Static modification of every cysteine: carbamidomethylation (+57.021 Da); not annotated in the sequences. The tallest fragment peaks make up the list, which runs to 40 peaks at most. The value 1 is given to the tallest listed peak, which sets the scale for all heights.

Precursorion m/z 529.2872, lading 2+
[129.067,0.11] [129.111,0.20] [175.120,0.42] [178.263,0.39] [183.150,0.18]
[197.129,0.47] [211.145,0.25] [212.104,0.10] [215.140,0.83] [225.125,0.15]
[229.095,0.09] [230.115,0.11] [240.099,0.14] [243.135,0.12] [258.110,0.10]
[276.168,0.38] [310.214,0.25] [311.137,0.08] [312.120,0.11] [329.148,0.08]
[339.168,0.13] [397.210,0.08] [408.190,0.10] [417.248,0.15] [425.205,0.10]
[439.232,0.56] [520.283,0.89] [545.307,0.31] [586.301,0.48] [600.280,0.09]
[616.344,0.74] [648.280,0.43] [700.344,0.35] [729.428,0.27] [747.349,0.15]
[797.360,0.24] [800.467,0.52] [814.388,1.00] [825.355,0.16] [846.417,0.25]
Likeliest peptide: QEALAQLER
Confidence in the match: confident
Modifications: none
Formula: C44H76N14O16
Theoretical neutral mass: 1056.5564 Da
Matched intensity: 35%
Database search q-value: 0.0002
Source protein: HTH-type transcriptional regulator TtuA (RHE_CH02498, Q2K7B1)
Observed mass: 1056.560 Da
Peak identities:
* 520.283 = prec-H2O²⁺
* 616.344 = y5
* 800.467 = y7
* 175.120 = y1
* 545.307 = y4
* 729.428 = y6
* 417.248 = y3
* 240.099 = b2-H2O
* 312.120 = b3-NH3
* 230.115 = a2
* 425.205 = b4-NH3
* 258.110 = b2
* 311.137 = b3-H2O
* 329.148 = b3

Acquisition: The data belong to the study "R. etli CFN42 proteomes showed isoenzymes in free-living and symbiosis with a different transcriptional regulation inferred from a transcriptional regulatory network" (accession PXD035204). Taxon: Rhizobium etli CFN 42. The sample: strain: CFN42; material: bacteroids from root nodules; setting: symbiosis with Phaseolus vulgaris; time: 18 days post-inoculation. The digest was prepared with trypsin. Tandem mass spectra were obtained on LTQ by means of HCD fragmentation.